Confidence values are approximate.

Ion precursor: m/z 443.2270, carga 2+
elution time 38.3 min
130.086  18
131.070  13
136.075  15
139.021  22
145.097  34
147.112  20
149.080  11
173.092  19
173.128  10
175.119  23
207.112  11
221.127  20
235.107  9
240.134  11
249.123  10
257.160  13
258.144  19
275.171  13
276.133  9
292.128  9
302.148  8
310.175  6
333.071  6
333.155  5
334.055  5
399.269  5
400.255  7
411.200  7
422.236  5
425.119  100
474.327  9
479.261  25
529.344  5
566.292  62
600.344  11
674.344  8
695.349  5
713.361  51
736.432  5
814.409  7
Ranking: {"ATFSGFQK": "99%"}
Mods: none; Elemental formula: C41H60N10O12; Monoisotopic mass: 884.4392 Da; Precursor mass error: +0.3 ppm; Protein's organism: Mus musculus; Neutral mass: 884.439 Da
Marked peaks:
- 130.086: y1-NH3
- 145.097: a2
- 147.112: y1
- 173.092: b2
- 207.112: internal FS-CO
- 221.127: internal TF-CO
- 235.107: internal FS
- 240.134: y4^2
- 249.123: internal TF
- 257.160: y2-H2O
- 258.144: y2-NH3
- 275.171: y2
- 276.133: internal FQ
- 292.128: internal FSG
- 302.148: b3-H2O
- 333.155: internal GFQ
- 422.236: y3
- 479.261: y4
- 566.292: y5
- 695.349: y6-H2O
- 713.361: y6
- 814.409: y7

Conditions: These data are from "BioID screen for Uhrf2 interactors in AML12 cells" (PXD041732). The sample originates from Mus musculus. Experimental condition: strain: AML12; material: hepatocyte cell line cells; genotype: doxycycline-inducible Uhrf2-BioID; treatment: doxycycline + MG-132; dose: doxycycline 10 ug/ml, MG-132 5 uM; medium: DMEM, 10% FBS, 1% penicillin/streptomycin, 50 uM biotin; extract: streptavidin pull-down of biotinylated proteins. Proteolytic enzyme: trypsin. For these measurements the instrument was Q Exactive HF.